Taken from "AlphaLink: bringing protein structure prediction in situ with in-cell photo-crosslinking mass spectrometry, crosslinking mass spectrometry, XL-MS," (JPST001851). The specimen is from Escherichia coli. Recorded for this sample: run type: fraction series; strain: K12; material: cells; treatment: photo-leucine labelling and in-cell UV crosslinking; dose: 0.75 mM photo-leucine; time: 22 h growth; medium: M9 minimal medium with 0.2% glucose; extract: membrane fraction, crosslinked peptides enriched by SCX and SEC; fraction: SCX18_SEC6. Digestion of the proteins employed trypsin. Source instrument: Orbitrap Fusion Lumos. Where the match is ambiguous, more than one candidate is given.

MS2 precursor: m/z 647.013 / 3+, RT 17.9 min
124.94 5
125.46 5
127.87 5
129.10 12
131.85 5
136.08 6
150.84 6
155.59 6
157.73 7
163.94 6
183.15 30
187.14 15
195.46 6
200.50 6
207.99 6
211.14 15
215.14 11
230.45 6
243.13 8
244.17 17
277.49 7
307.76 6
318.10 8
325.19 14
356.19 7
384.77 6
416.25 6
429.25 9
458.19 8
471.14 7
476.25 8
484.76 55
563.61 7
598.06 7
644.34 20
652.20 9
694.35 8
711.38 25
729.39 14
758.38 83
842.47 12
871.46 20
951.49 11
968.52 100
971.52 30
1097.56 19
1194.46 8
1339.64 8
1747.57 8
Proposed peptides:
- GKANTGVTLEPINSQNAPK, probability 0.90
Mods: none
Formula: C82H139N25O29
Calculated mass: 1938.0171 Da
Matched intensity: 75%
Bonds covered: 8 of 18
Source protein: Glutamate/gamma-aminobutyrate antiporter (gadC, P58229)
Taxon: Escherichia coli
Observed mass: 1938.017 Da
Residues whose order the peaks leave open: G1-T8, S14-Q15, N16-A17, P18-K19
Fragment matches: y1-H2O at 129.10 | int(PI-CO) at 183.15 | int(TL-CO) at 187.14 | int(PI) at 211.14 | int(TL) at 215.14 | int(LE) at 243.13 | y2 at 244.17 | int(PIN) at 325.19 | b8-H2O++ at 356.19 | y4 at 429.25 | y9-NH3++ at 476.25 | y9++ at 484.76 | y6 at 644.34 | b8-H2O at 711.38 | b8 at 729.39 | y7 at 758.38 | b9 at 842.47 | y8 at 871.46 | y9-NH3 at 951.49 | y9 at 968.52 | b10 at 971.52 | y10 at 1097.56